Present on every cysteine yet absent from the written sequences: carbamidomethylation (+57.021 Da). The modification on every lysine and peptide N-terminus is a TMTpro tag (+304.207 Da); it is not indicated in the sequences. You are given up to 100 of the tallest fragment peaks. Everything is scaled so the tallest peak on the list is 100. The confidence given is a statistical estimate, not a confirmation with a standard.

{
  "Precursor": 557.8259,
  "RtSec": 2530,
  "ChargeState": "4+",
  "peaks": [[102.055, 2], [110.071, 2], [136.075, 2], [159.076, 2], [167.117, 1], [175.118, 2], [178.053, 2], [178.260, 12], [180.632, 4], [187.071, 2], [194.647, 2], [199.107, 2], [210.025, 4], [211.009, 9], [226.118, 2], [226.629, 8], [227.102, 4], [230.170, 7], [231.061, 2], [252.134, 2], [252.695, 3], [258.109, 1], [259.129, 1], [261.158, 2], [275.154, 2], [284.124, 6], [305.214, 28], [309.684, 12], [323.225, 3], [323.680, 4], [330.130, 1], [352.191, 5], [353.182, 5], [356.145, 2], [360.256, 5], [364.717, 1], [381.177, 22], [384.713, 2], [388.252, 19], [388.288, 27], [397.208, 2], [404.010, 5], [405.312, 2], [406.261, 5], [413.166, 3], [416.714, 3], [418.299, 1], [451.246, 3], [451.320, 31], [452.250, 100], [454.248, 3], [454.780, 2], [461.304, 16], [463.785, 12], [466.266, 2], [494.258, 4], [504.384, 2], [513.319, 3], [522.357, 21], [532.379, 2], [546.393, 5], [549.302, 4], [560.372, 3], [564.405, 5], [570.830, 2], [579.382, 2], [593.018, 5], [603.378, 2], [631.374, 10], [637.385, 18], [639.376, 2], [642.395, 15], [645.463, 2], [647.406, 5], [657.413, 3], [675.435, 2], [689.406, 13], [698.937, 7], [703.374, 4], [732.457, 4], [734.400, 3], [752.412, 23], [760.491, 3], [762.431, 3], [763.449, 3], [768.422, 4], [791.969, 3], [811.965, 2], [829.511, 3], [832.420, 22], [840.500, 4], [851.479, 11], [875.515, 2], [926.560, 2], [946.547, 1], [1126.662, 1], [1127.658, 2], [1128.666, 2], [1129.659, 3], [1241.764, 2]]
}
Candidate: M[+15.9949]PPGEIKVDDAK
Confidence: 99%
Modified residues: oxidation on M1
Elemental formula: C80[13C]21H169N17[15N]6O29S
Monoisotopic mass: 2227.2704 Da
Precursor error: +1.8 ppm
Share of listed intensity explained: 60%
Protein's organism: Mus musculus
Neutral mass: 2227.274 Da
Peak annotations: 452.250 is b1 | 451.320 is y1 | 305.214 is intact tag | 752.412 is y4 | 381.177 is internal PPGE | 832.420 is b5 | 522.357 is y2 | 637.385 is y3 | 642.395 is y6(2+) | 689.406 is b7(2+) | 851.479 is y5 | 698.937 is y7(2+) | 284.124 is internal PGE | 546.393 is internal IK | 647.406 is internal KVD | 593.018 is y11(3+) | 768.422 is b5-CH4SO | 732.457 is internal GEIK | 703.374 is b4 | 840.500 is y10(2+) | 494.258 is internal PPGEI | 549.302 is b2 | 762.431 is internal KVDD | 791.969 is y9(2+) | 829.511 is internal PGEIK | 760.491 is internal IKVD | 734.400 is y4-H2O | 252.134 is internal PPG | 926.560 is internal PPGEIK | 159.076 is internal GE-CO | 504.384 is internal KV-CO | 102.055 is immonium E | 639.376 is b4-CH4SO | 231.061 is internal DD | 187.071 is internal GE | 532.379 is internal KV | 397.208 is internal PGEI | 675.435 is internal EIK | 645.463 is internal IKV | 330.130 is internal VDD

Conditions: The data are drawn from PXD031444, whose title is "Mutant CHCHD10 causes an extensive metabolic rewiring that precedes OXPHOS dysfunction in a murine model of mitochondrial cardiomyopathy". The sample under study is from Mus musculus. The sample: material: heart. Enzyme: trypsin. Note that the data were acquired on Orbitrap Fusion Lumos with HCD fragmentation.